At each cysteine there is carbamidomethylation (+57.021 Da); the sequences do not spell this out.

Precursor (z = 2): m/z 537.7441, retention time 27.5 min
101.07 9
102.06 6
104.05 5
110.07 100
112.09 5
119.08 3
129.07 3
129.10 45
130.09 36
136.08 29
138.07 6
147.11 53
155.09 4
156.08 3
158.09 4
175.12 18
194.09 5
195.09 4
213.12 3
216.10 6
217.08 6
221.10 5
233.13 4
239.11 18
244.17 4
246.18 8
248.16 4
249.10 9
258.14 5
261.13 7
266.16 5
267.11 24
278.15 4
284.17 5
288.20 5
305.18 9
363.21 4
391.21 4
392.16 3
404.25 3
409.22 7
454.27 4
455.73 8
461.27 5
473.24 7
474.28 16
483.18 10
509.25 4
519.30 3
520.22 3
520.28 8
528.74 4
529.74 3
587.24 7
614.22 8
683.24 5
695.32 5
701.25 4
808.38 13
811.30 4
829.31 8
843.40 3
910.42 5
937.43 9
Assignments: 101.07 (imm Q), 102.06 (imm E), 104.05 (imm M), 110.07 (imm H), 129.10 (y1-H2O), 130.09 (y1-NH3), 147.11 (y1), 216.10 (int(SQ)), 217.08 (int(ES)), 239.11 (a2), 246.18 (y2), 249.10 (b2-H2O), 267.11 (b2), 461.27 (y4), 483.18 (b4), 528.74 (prec-H2O(2+)), 614.22 (b5), 683.24 (b6-H2O), 701.25 (b6), 808.38 (y7), 811.30 (b7-H2O), 829.31 (b7), 937.43 (y8)
Assignment: HESEMSQVK
Certainty: very strong
PTMs: none; Elemental formula: C43H71N13O17S; Explained intensity: 62%; Backbone bonds with an ion: 7 of 8; From protein: Transmembrane protein 131 (TMEM131, Q92545); Precursor neutral mass: 1073.474 Da

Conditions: The specimen is from Homo sapiens. Proteolysis was carried out with trypsin. Precursors were fragmented using HCD.